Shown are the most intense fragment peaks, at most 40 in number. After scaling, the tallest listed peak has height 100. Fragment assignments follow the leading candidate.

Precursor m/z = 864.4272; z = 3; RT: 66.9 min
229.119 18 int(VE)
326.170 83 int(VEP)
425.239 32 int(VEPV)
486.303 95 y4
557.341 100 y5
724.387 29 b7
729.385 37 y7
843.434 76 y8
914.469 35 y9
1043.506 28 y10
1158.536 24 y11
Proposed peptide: AVEPVEVAPAPTSNADEANGDAPLTR, 0.90
Modified residues: none
Elemental formula: C109H175N31O42
Calculated mass: 2590.2511 Da
Share of listed intensity explained: 100%
Backbone bonds with an ion: 8 of 25
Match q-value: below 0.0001
Measured neutral mass: 2590.260 Da
Residues the ladder does not order: A1-V7, A8-A15, G20-D21, P23-R26

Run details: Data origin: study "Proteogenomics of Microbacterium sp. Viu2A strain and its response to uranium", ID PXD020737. This one is from Microbacterium sp. Sample conditions: strain: Viu2A. Proteolysis: trypsin. Instrument for these spectra: Q Exactive HF.